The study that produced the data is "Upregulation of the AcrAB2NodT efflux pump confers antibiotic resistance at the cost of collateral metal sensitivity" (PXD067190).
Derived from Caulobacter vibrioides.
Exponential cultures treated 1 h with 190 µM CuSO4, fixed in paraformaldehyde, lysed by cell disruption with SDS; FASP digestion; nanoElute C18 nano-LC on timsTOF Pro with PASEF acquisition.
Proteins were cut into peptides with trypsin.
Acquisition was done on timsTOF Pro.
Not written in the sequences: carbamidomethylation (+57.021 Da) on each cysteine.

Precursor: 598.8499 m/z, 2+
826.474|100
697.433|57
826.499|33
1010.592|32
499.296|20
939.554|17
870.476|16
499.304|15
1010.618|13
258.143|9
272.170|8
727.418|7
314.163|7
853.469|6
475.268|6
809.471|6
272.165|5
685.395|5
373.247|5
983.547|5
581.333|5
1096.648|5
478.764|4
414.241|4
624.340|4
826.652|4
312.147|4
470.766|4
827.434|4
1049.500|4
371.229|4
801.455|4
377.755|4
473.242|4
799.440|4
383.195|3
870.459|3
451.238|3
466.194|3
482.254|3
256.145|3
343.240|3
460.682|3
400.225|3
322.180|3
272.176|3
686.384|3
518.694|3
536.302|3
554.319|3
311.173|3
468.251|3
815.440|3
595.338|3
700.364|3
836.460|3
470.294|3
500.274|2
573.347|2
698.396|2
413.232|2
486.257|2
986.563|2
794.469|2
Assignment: SVAIEVVVQPR
How sure: 99%
Lower-ranked matches: nothing close
PTMs: none
Calculated mass: 1195.6925 Da
Error: -6.0 ppm
Explained intensity: 50%
Backbone bonds with an ion: 7 of 10
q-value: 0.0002
Protein: Phenylalanine--tRNA ligase beta subunit (pheT, Q9A9E5)
Residues: 760-770
Organism: Caulobacter vibrioides
Order taken from the database: S1-V2, P10-R11
Peak assignments: 826.47: y7, 697.43: y6, 1010.59: y9, 499.30: y4, 939.55: y8, 258.14: b3, 272.17: y2, 581.33: b6-H2O, 371.23: b4, 482.25: b5-H2O, 400.23: y3, 500.27: b5
Probably mixed in: VLIANSNLVPR [z=2] - 685.40: y6, 799.44: y7, 870.48: y8, 1096.65: y10